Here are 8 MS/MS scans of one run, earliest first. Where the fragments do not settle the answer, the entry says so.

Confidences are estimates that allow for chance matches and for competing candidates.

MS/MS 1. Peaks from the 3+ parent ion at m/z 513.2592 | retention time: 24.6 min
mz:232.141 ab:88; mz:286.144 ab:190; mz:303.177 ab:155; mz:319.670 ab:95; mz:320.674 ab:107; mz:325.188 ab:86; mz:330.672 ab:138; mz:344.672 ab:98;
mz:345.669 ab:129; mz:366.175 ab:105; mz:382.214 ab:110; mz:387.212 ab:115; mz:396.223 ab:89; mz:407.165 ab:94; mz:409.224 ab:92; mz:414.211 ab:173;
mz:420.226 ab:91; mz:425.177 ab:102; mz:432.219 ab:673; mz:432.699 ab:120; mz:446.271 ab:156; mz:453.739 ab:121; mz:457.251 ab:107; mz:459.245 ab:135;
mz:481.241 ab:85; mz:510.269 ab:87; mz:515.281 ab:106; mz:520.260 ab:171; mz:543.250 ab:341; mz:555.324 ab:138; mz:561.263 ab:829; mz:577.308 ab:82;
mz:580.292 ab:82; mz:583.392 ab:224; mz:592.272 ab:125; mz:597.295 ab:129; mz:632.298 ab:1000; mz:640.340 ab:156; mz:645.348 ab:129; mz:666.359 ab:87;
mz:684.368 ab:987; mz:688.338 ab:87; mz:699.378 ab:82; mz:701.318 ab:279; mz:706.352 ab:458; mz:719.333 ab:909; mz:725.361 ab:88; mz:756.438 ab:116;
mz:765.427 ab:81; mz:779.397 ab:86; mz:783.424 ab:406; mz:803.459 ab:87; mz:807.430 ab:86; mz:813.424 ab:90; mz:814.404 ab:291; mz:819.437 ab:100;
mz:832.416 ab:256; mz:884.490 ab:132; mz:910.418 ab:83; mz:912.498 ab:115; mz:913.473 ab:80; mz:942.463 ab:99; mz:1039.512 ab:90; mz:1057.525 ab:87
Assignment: D(-h2o)GTPKPQLSAEEAGR, low, 45%; else DGT(-h2o)PKPQLSAEEAGR, very low, 35%
The doubt is over which residue is modified.
Peaks accounted for (top candidate): y2 at 232.14 | y3 at 303.18 | b7-H2O++ at 344.67 | y4-H2O at 414.21 | y4 at 432.22 | b9++ at 453.74 | b5 at 481.24 | y10-H2O++ at 520.26 | y5-H2O at 543.25 | y5 at 561.26 | y6 at 632.30 | b7-H2O at 688.34 | y7-H2O at 701.32 | b7 at 706.35 | y7 at 719.33 | y8-H2O at 814.40 | b8 at 819.44 | y8 at 832.42 | y9-H2O at 942.46 | y10-H2O at 1039.51 | y10 at 1057.53

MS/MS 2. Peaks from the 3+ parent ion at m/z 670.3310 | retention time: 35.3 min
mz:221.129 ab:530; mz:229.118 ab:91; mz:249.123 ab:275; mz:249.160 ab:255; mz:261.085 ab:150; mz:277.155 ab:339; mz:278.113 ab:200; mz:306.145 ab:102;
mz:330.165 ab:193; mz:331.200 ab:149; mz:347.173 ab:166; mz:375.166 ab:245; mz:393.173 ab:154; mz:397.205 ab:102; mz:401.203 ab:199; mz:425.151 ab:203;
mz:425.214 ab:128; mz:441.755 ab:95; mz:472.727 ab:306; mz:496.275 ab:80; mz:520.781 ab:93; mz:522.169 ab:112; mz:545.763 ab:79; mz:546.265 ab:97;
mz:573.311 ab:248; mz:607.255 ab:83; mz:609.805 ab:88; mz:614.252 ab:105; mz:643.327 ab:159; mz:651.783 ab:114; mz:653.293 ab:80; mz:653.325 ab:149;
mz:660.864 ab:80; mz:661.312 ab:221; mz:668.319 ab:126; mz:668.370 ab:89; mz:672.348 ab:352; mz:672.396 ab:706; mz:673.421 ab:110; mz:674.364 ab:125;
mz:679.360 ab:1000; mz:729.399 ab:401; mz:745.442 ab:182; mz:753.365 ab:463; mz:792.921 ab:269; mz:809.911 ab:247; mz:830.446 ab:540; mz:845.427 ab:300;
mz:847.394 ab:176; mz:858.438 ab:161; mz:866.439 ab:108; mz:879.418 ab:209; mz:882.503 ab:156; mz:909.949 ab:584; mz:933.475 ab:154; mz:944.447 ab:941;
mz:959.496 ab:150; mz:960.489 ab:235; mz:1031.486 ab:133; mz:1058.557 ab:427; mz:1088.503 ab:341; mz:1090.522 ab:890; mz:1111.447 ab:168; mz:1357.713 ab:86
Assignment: YNM(ox)GGIPTNYHGEVVTIK, fairly high, 85%
Share of listed intensity explained: 17%; Cleavage: one end was not made by the enzyme
Peaks accounted for: b2-NH3 at 261.09 | b2 at 278.11 | b3 at 425.15 | y8++ at 441.76 | b5-NH3 at 522.17 | y12++ at 679.36 | y7 at 745.44 | y15++ at 792.92 | y16++ at 866.44 | y8 at 882.50 | y12 at 1357.71

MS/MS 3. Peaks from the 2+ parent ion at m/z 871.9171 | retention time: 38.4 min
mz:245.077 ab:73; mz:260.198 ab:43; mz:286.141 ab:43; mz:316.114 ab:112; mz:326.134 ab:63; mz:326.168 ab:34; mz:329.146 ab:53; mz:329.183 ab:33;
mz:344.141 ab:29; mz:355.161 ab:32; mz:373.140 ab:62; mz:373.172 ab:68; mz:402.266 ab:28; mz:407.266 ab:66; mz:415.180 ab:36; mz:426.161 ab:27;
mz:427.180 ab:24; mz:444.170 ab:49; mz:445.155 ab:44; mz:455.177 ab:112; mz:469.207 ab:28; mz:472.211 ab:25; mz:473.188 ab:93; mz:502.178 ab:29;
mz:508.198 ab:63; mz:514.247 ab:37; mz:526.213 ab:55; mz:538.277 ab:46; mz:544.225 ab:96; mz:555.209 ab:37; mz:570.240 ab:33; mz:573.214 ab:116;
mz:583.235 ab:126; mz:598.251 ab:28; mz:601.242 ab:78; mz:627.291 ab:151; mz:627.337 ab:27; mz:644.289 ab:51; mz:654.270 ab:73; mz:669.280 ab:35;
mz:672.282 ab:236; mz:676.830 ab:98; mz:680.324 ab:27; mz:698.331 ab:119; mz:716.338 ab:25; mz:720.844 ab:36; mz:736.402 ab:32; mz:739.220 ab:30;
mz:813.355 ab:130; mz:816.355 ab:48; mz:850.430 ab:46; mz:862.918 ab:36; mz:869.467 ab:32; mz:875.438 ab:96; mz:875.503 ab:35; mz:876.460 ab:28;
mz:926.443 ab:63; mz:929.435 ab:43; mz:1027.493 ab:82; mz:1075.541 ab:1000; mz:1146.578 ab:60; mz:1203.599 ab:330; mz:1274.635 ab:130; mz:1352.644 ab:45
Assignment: TTTSPVETIDAPVM(ox)GAH, fairly high, 90%
Share of listed intensity explained: 18%; Cleavage: one end was not made by the enzyme
Peaks accounted for: b3-H2O at 286.14 | b4-H2O at 373.17 | y10++ at 514.25 | y6 at 627.29 | y13++ at 676.83 | y7 at 698.33 | b7 at 716.34 | y8 at 813.36 | precursor-H2O++ at 862.92 | y9 at 926.44 | y10 at 1027.49 | y13 at 1352.64

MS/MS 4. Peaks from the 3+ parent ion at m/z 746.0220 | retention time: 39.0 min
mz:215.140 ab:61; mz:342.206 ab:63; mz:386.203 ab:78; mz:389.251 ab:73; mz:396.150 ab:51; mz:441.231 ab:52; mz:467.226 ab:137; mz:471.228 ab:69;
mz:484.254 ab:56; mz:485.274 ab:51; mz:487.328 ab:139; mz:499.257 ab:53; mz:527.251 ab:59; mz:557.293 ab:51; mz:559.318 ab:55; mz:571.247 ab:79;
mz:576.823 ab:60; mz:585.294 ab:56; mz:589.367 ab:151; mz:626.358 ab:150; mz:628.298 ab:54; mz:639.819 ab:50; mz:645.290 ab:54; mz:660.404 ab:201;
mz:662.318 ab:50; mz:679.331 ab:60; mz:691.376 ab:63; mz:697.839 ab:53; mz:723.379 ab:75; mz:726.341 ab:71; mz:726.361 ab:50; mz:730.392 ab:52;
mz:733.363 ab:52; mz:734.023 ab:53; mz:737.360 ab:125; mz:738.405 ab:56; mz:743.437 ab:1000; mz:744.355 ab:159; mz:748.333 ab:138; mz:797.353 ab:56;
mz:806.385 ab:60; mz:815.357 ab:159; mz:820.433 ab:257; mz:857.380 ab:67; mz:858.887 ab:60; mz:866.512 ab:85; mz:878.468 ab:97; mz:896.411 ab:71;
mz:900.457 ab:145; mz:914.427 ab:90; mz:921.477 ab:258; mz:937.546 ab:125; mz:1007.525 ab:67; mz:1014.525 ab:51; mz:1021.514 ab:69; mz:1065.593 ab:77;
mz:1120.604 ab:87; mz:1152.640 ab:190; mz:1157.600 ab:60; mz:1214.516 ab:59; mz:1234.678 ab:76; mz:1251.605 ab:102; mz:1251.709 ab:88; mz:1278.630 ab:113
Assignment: QVANATN(deam)DVAGDGTTC(cam)ATVLTR, fairly high, 90%
Share of listed intensity explained: 26%
Peaks accounted for: y3 at 389.25 | b5-NH3 at 467.23 | b5 at 484.25 | b6 at 585.29 | y5 at 589.37 | y6 at 660.40 | b8-H2O at 797.35 | b8 at 815.36 | y7 at 820.43 | b9-H2O at 896.41 | b9 at 914.43 | y8 at 921.48 | b13 at 1214.52 | y12 at 1251.61

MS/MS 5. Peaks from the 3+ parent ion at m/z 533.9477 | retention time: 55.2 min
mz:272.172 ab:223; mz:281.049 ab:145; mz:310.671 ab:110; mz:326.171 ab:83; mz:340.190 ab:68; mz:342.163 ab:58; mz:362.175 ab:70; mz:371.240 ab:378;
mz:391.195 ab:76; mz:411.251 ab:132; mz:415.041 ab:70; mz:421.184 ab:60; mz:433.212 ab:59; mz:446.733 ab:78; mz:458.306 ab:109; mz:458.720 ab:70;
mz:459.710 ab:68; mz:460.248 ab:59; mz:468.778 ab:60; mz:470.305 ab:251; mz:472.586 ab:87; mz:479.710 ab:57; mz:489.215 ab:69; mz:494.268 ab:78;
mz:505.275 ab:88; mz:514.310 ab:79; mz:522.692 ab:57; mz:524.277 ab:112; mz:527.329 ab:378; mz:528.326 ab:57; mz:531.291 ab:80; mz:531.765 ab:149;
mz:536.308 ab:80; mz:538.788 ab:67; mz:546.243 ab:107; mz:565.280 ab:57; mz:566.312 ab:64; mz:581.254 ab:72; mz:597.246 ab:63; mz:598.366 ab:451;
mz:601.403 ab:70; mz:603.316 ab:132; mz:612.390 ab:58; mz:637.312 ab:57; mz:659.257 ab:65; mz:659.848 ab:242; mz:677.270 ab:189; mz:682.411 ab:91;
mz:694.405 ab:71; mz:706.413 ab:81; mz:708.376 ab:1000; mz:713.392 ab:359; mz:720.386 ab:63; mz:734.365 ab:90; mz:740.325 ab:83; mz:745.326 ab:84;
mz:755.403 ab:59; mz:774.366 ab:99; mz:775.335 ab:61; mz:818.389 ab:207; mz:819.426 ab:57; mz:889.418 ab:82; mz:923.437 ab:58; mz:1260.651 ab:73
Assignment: SPPIEEVIDAGVVPR with a sodium ion in place of a proton (+21.982 Da) (unlocalised), fairly high, 90%
Peaks accounted for: y2 at 272.17 | y3 at 371.24 | y4 at 470.31 | y13+++ at 472.59 | b5 at 524.28 | y5 at 527.33 | y10++ at 538.79 | y6 at 598.37 | y11++ at 603.32 | y12++ at 659.85 | y13++ at 708.38 | y7 at 713.39 | b7 at 774.37

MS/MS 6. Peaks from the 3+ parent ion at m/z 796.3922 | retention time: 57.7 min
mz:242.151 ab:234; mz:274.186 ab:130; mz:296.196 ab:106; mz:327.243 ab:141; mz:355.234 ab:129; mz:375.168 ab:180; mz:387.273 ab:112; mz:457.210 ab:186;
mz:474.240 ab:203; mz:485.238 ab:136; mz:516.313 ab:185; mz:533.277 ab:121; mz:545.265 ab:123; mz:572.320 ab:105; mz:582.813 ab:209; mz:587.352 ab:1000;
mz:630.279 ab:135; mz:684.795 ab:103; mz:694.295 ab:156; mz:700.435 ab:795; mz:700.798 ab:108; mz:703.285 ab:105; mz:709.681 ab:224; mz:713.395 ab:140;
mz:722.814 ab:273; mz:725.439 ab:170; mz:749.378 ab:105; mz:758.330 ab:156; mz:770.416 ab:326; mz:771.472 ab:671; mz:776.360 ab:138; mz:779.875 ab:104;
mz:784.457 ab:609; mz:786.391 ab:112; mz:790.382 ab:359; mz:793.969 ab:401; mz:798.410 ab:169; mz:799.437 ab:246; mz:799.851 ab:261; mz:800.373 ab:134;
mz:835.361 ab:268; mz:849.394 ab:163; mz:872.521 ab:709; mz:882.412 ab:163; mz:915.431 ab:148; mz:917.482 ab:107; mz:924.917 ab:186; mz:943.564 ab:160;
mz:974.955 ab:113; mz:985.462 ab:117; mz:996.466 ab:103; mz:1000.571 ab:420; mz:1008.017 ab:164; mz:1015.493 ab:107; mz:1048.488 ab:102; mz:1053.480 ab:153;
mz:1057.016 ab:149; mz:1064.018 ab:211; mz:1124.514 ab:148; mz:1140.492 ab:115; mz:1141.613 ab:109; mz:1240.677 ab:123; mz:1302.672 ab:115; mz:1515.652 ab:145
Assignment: VLQFHNN(deam)MTGDEGATAIAEIVR, low, 40%; else VLQFHN(deam)NMTGDEGATAIAEIVR, low, 40%
The doubt is over which residue is modified.
Peaks accounted for (top candidate): int. LQ at 242.15 | y2 at 274.19 | y3 at 387.27 | y4 at 516.31 | y5 at 587.35 | b12++ at 694.30 | y6 at 700.44 | b13++ at 722.81 | b14++ at 758.33 | y7 at 771.47 | precursor-H2O+++ at 790.38 | b15-H2O++ at 799.85 | b16-H2O++ at 835.36 | y8 at 872.52 | y9 at 943.56 | b8 at 985.46 | y10 at 1000.57 | b20-H2O++ at 1048.49 | b14 at 1515.65

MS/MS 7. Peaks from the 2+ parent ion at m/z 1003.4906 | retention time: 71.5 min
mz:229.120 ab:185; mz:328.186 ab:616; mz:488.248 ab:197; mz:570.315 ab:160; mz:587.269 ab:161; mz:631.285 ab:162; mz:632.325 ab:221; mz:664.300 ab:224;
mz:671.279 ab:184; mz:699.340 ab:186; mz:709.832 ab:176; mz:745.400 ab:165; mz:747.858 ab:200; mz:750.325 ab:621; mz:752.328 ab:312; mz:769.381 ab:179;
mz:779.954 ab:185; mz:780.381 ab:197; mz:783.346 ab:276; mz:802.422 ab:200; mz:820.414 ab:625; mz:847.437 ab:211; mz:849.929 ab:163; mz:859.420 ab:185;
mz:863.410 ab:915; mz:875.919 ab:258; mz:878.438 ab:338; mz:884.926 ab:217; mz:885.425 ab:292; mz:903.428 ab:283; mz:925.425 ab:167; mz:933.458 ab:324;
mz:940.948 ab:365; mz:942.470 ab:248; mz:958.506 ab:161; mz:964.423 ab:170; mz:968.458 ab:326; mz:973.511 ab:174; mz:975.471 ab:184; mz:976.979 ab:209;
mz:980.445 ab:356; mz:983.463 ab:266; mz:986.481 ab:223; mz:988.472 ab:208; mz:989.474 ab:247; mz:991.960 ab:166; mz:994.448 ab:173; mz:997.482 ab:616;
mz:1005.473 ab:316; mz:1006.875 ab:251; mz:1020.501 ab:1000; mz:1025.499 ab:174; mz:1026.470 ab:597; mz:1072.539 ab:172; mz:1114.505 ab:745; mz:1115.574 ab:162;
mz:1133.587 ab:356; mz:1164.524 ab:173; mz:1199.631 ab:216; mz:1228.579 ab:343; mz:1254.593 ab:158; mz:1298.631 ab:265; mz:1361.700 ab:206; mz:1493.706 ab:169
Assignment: SISAGNDDLIGSMIADAIDK, medium, 70%
Peaks accounted for: y6 at 632.33 | y7 at 745.40 | y8-NH3 at 859.42 | y18++ at 903.43 | b10-H2O at 968.46 | b10 at 986.48 | y10 at 1020.50 | b11-H2O at 1025.50 | b11-NH3 at 1026.47 | y11-H2O at 1115.57 | y11 at 1133.59 | y13 at 1361.70

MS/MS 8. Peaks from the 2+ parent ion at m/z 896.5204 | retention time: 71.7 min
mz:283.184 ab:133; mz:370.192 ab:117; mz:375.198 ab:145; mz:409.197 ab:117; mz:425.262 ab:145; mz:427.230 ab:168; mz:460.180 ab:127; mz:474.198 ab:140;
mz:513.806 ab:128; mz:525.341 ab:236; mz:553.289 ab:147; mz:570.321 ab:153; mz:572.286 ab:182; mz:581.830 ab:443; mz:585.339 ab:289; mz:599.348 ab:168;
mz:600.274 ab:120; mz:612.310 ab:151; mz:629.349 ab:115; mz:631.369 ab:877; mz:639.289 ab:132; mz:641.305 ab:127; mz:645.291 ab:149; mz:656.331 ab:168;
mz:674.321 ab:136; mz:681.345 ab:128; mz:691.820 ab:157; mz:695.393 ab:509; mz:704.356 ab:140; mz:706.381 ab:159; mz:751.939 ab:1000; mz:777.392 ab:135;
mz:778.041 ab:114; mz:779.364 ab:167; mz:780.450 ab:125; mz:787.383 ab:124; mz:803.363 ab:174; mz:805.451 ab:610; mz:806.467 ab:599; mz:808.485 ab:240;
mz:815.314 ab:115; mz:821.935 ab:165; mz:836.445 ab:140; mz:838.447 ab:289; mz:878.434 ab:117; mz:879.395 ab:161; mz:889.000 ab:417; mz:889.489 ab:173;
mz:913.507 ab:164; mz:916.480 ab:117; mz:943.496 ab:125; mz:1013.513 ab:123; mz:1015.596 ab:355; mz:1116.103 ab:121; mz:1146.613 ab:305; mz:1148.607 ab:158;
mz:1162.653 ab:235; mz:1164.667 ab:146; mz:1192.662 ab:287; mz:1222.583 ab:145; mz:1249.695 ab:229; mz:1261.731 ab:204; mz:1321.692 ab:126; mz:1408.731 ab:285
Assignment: VVIEHGAVPIFVQLLAS, high, 99%
Share of listed intensity explained: 36%; Cleavage: one end was not made by the enzyme
Peaks accounted for: int. FVQ at 375.20 | b11++ at 581.83 | int. PIFVQ at 585.34 | b12++ at 631.37 | b13++ at 695.39 | b7 at 706.38 | b14++ at 751.94 | b8 at 805.45 | b15++ at 808.49 | b10 at 1015.60 | b11 at 1162.65 | b12 at 1261.73

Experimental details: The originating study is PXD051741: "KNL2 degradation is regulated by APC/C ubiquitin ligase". Sample origin: Arabidopsis thaliana. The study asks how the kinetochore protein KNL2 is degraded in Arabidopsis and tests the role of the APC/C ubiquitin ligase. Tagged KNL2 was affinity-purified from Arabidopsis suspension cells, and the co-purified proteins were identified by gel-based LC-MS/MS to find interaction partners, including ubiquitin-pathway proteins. Experimental condition: extract: IgG bead affinity purification, in-gel tryptic digest. enzyme=trypsin. Measured on maXis.